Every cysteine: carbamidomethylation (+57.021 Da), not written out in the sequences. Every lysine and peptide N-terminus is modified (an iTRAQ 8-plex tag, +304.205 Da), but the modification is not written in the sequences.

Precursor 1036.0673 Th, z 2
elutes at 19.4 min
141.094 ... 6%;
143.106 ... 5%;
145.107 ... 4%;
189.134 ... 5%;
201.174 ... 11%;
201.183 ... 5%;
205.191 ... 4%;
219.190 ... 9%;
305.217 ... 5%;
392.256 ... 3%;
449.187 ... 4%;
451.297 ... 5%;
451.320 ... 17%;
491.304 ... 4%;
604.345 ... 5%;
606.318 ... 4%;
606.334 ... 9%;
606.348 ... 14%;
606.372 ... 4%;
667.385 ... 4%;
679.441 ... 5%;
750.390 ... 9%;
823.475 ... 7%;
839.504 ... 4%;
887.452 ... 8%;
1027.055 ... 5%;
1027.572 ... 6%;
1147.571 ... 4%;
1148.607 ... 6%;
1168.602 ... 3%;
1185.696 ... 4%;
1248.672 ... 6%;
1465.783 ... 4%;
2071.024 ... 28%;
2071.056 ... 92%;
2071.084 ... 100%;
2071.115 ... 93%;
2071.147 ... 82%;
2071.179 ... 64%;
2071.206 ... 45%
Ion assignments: y(1) (451.32), y(3) (679.44), y(5) (823.48), y(11) (1465.78), b(2) (491.30), b(3) (606.33), b(5) (750.39), b(6) (887.45), b(9) (1248.67), precursor-H2O++ (1027.06), precursor-NH3++ (1027.57), precursor (2071.12)
Possible sequences:
- SVDGSHFLTGSLDK (very likely, 90%)
Formula: C77[13C]14H147N23[15N]2O29
Explained intensity: 25%
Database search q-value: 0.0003
Organism: Arachis hypogaea
Residues the ladder does not order: S1-V2, G4-S5, F7-T9, G10-S11, L12-D13

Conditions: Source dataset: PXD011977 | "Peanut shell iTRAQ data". Organism(s): Arachis hypogaea. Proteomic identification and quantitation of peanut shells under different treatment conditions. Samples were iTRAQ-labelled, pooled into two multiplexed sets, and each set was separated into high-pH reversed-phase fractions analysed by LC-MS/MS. Digestion was done with trypsin. Mass spectrometer used: TripleTOF 5600.